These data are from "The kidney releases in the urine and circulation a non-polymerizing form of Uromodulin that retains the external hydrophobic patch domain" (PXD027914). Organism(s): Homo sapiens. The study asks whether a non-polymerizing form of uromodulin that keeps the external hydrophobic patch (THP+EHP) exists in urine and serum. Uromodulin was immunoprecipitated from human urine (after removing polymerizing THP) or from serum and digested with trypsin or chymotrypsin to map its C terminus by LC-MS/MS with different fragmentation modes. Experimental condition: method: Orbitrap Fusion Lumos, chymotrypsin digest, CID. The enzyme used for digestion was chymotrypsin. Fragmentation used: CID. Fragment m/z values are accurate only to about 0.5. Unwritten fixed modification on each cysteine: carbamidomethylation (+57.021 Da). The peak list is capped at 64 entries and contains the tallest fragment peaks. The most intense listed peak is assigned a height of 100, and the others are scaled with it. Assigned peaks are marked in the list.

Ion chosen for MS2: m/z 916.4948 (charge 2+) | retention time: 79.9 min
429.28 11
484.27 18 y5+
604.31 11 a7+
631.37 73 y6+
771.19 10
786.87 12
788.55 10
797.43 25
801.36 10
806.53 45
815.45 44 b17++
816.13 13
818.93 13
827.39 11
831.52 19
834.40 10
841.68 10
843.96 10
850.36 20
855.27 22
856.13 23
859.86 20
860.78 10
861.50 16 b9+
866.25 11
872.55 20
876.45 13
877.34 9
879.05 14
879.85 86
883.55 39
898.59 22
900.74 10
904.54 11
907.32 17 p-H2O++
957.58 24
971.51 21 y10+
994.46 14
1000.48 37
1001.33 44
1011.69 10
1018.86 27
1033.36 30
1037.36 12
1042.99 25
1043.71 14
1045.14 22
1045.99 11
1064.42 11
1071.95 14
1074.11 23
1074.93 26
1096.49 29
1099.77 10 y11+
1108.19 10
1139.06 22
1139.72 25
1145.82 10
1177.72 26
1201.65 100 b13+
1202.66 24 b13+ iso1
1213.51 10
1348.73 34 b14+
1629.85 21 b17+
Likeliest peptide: VTVSSASTKGPSVFPLAPS
Est. probability: 0.90
Modified residues: none
Theoretical neutral mass: 1830.9727 Da
Error: +1.3 ppm
Protein match: Immunoglobulin gamma-1 heavy chain (P0DOX5)
Observed mass: 1830.975 Da
Order not fixed by the main ion series: V1-T8, G10-V13, P15-A17, P18-S19